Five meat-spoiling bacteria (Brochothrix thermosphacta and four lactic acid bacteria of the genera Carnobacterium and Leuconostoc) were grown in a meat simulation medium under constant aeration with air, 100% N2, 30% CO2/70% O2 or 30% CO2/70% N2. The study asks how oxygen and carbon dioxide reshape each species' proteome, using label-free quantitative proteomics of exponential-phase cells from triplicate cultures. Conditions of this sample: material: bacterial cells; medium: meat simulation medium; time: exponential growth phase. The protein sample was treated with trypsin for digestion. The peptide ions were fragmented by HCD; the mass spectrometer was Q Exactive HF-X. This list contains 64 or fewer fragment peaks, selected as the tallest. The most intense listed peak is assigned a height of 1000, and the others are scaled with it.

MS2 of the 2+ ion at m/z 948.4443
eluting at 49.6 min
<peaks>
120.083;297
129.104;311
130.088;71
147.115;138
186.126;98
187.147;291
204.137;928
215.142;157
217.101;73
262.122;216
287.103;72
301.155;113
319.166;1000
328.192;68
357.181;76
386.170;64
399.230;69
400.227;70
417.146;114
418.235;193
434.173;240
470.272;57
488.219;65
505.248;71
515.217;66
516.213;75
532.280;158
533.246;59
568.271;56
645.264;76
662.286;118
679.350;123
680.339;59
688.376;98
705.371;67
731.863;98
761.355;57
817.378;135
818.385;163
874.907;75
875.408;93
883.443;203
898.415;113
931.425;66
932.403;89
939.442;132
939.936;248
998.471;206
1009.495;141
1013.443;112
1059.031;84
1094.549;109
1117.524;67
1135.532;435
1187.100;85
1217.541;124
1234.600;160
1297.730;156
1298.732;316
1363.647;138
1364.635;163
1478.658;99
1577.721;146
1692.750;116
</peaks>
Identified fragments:
| m/z | ion |
|---|---|
| 319.166 | y3 |
| 204.137 | y2 |
| 1135.532 | y10 |
| 129.104 | y1-H2O |
| 120.083 | Imm-F |
| 939.936 | precursor-NH3 2+ |
| 434.173 | b4 |
| 262.122 | b2 |
| 998.471 | y9 |
| 883.443 | y8 |
| 418.235 | y4 |
| 1234.600 | y11 |
| 532.280 | y5 |
| 1577.721 | b14 |
| 1363.647 | y12 |
| 147.115 | y1 |
| 939.442 | precursor-H2O 2+ |
| 1217.541 | b11 |
| 679.350 | y6 |
| 662.286 | b6 |
| 1692.750 | b15 |
| 417.146 | b4-NH3 |
| 898.415 | b8 |
| 301.155 | y3-H2O |
| 1013.443 | b9 |
| 1478.658 | b13 |
| 186.126 | y2-H2O |
| 731.863 | y13 2+ |
| 875.408 | y16 2+ 13C |
| 645.264 | b6-NH3 |
| 874.907 | y16 2+ |
| 516.213 | b5-NH3 |
| 287.103 | int. NGD |
| 505.248 | a5 |
| 130.088 | y1-NH3 |
| 400.227 | y4-H2O |
| 328.192 | int. VEV |
| 1117.524 | y10-H2O |
| 386.170 | int. NGDV |
| 533.246 | b5 |
| 761.355 | b7 |
| 568.271 | y10 2+ |
Match: FNGDVEVHDGFFNVN[+0.9840]GK
Confidence: 99%
Runners-up: none close
PTMs: deamidation on N15; Chemical formula: C85H118N22O28; Monoisotopic mass: 1894.8486 Da; Share of listed intensity explained: 74%; Backbone bonds with an ion: 14 of 16; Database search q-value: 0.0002; Taxon: Carnobacterium maltaromaticum